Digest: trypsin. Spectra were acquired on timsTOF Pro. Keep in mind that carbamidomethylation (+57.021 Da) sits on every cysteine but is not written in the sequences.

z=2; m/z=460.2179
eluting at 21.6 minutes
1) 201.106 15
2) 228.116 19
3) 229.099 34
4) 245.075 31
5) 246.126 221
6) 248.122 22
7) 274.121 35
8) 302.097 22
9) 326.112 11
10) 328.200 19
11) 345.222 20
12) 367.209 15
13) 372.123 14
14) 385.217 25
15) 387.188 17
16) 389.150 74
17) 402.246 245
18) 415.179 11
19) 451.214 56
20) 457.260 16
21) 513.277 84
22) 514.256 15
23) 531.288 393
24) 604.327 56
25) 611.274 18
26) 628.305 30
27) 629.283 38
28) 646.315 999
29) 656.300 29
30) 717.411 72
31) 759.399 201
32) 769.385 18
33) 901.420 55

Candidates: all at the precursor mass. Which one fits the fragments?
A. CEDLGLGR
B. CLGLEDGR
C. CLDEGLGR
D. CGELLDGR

C, namely CLDEGLGR. For the b and y ions, the match counts are 3 for A, 3 for B, 7 for C and 1 for D.

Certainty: 99%
Peak identities: 245.075 [internal DE]; 246.126 [a2]; 274.121 [b2]; 302.097 [internal DEG]; 328.200 [y3-NH3]; 345.222 [y3]; 385.217 [y4-NH3]; 389.150 [b3]; 402.246 [y4]; 415.179 [internal LDEG]; 451.214 [precursor-H2O++]; 513.277 [y5-H2O]; 531.288 [y5]; 628.305 [y6-H2O]; 629.283 [y6-NH3]; 646.315 [y6]; 759.399 [y7]